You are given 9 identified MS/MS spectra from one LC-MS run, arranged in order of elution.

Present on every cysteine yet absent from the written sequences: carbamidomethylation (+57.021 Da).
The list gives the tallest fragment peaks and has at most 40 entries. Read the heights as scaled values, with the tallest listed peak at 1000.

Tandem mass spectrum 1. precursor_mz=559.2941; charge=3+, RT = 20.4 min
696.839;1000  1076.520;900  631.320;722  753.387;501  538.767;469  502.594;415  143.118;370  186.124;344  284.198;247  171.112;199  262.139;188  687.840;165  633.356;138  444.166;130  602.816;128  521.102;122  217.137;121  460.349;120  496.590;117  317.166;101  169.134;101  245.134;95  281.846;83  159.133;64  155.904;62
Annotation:
- y2, 262.139
- y5, 633.356
- y10, 1076.520
- y10++, 538.767
- y11++, 602.816
- y12++, 631.320
- y13++, 696.839
- y14++, 753.387
- y14+++, 502.594
- b2, 171.112
- b3, 284.198
- y13-H2O++, 687.840
- a2, 143.118
- internal GK, 186.124
- internal IM-CO, 217.137
- internal IM, 245.134
- internal MGK, 317.166
Sequence: GLIMGKPSGSDKDKDK
Reliability: 90%

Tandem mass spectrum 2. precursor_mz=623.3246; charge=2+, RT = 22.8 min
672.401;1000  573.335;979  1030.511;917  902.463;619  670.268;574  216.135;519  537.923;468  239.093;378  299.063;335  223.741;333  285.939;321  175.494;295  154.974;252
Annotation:
- y5, 573.335
- y6, 672.401
- y8, 902.463
- y9, 1030.511
- b2, 216.135
Sequence: SKQDDVPSTLR
Reliability: 90%

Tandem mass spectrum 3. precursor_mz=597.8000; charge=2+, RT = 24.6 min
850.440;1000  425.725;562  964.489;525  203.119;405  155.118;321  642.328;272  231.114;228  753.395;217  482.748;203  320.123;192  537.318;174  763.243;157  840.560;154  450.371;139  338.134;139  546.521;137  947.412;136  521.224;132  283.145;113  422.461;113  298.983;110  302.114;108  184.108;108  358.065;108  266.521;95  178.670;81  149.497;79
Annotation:
- y4, 537.318
- y6, 753.395
- y7, 850.440
- y7++, 425.725
- y8, 964.489
- y8++, 482.748
- b2, 231.114
- a2, 203.119
Sequence: VMNPTDAYRK
Reliability: 90%

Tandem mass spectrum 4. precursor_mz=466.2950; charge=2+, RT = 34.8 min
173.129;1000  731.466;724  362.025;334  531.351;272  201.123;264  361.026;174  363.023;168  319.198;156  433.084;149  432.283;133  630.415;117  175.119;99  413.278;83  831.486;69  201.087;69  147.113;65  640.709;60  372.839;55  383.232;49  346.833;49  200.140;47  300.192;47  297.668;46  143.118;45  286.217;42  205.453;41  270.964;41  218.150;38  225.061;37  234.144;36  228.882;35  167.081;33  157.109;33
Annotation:
- y1, 147.113
- y2, 218.150
- y3, 319.198
- y4, 432.283
- y5, 531.351
- y6, 630.415
- y7, 731.466
- b2, 201.123
- y2-H2O, 200.140
- b4-H2O, 383.232
- a2, 173.129
- internal TVV, 300.192
- internal ITVV, 413.278
Sequence: SITVVLTAK
Reliability: 99%

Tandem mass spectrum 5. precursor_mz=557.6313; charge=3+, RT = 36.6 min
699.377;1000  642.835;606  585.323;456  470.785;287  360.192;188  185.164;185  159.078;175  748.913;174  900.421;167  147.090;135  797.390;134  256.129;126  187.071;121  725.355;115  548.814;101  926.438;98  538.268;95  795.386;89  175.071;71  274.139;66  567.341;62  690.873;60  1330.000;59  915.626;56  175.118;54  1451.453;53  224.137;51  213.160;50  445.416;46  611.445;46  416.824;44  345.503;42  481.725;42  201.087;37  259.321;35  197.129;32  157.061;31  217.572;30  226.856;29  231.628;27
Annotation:
- y1, 175.118
- y9++, 470.785
- y11++, 585.323
- y12++, 642.835
- y13++, 699.377
- y14++, 748.913
- b2, 175.071
- b3, 274.139
- b2-H2O, 157.061
- b3-H2O, 256.129
- internal VL-CO, 185.164
- internal PV, 197.129
- internal VL, 213.160
Sequence: SSVLDNDIGSVGPVRR
Reliability: 90%

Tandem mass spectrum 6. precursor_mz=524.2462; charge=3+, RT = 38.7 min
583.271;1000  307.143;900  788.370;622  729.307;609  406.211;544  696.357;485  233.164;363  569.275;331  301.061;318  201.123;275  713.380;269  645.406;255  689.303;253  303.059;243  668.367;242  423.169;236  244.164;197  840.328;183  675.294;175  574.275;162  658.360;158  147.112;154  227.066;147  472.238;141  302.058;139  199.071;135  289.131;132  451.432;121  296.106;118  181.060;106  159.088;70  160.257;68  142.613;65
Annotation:
- y1, 147.112
- y2, 307.143
- y3, 406.211
- y4, 569.275
- y5, 729.307
- y2-H2O, 289.131
- y6-NH3, 840.328
- b2-H2O, 227.066
- b6-H2O, 696.357
- internal CYV, 423.169
- internal DLKD, 472.238
Sequence: EDLKDIQCYVCK
Reliability: 90%

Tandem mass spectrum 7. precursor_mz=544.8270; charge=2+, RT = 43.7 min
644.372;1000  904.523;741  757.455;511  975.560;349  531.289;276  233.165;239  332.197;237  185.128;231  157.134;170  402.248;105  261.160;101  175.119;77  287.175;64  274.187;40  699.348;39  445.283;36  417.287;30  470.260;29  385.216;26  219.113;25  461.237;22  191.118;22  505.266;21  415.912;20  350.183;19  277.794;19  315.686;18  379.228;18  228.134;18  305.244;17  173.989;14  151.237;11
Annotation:
- y1, 175.119
- y2, 274.187
- y3, 402.248
- y4, 531.289
- y5, 644.372
- y6, 757.455
- y6++, 379.228
- y7, 904.523
- y8, 975.560
- b2, 185.128
- b3, 332.197
- b4, 445.283
- y3-NH3, 385.216
- a2, 157.134
- a4, 417.287
- internal AF-CO, 191.118
- internal AF, 219.113
- internal QV, 228.134
- internal FI-CO, 233.165
- internal FI, 261.160
- internal LEQV, 470.260
Sequence: IAFILEQVR
Reliability: 99%

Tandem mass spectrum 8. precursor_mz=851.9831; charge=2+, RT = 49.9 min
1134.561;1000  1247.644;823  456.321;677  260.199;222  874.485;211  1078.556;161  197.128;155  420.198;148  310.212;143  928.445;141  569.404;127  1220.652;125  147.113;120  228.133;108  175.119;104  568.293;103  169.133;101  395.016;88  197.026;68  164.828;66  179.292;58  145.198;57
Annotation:
- y1, 147.113
- y2, 260.199
- y4, 456.321
- y5, 569.404
- b8, 874.485
- b10, 1134.561
- b11, 1247.644
- internal PV-CO, 169.133
- internal PV, 197.128
- internal IPV, 310.212
Sequence: RFAGLSEIMEIPVLK
Reliability: 90%

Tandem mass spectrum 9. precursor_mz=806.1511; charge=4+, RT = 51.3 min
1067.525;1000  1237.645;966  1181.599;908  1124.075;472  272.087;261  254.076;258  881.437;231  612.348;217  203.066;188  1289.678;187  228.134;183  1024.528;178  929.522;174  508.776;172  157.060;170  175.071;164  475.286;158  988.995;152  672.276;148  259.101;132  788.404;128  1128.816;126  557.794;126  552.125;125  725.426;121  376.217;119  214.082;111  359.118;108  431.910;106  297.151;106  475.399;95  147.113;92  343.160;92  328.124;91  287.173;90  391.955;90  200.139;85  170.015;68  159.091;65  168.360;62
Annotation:
- y1, 147.113
- y4, 376.217
- y5, 475.286
- y6, 612.348
- y7, 725.426
- y9++, 508.776
- y11, 1289.678
- y15++, 881.437
- y19++, 1067.525
- y20++, 1124.075
- y22++, 1237.645
- b2, 203.066
- y2-H2O, 200.139
- b3-H2O, 272.087
- b4-H2O, 359.118
- a2, 175.071
- internal IN, 228.134
- internal SGGG, 259.101
- W immonium, 159.091
Sequence: DSSSGGGSIINISATLHYTASWYQIHVSAAK
Reliability: 90%

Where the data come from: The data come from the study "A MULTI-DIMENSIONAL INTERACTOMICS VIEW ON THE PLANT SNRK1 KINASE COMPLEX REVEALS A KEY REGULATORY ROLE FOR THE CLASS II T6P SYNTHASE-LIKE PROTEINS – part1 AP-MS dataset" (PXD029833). This one is from Arabidopsis thaliana. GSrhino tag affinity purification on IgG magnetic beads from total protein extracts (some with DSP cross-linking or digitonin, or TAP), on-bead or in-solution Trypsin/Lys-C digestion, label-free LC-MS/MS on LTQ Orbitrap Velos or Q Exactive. Proteins were subjected to digestion with trypsin.